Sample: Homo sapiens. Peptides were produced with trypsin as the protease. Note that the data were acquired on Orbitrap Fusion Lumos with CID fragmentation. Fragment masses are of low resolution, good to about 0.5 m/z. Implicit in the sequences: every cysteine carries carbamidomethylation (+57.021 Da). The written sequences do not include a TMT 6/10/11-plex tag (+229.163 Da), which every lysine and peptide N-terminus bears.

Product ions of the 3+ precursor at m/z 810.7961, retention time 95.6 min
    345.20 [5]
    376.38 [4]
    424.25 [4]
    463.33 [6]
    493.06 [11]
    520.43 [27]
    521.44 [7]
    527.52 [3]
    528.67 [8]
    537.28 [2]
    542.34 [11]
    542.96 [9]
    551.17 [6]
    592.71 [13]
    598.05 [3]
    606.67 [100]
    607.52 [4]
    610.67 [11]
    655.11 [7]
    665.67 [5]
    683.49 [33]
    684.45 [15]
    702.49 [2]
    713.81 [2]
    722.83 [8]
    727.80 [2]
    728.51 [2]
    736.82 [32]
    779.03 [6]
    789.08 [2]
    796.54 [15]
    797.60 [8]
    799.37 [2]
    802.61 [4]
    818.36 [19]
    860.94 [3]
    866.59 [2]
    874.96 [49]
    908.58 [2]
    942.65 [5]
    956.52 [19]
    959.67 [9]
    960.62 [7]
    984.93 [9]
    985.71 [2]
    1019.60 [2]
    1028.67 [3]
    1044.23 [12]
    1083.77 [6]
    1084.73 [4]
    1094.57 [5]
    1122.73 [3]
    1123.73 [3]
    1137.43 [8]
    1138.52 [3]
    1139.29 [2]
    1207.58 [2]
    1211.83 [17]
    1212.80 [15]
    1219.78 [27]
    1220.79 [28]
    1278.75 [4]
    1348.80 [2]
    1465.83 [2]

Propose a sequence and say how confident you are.
DKPANVQPYYLYGSK (0.99)

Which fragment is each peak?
{"376.38": "y1", "463.33": "y2", "520.43": "y3", "683.49": "y4", "796.54": "y5", "959.67": "y6", "1122.73": "y7", "1219.78": "y8", "610.67": "y8^2", "345.20": "b1", "702.49": "b2", "493.06": "b5^2", "1083.77": "b6", "542.34": "b6^2", "1211.83": "b7", "606.67": "b7^2", "655.11": "b8^2", "736.82": "b9^2", "818.36": "b10^2", "874.96": "b11^2", "956.52": "b12^2", "984.93": "b13^2", "942.65": "y6-NH3", "521.44": "y3 iso1", "684.45": "y4 iso1", "797.60": "y5 iso1", "960.62": "y6 iso1", "1084.73": "b6 iso1", "1212.80": "b7 iso1"}

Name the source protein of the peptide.
Cytoplasmic FMR1-interacting protein 2 (CYFIP2, Q96F07), residues 902 to 916.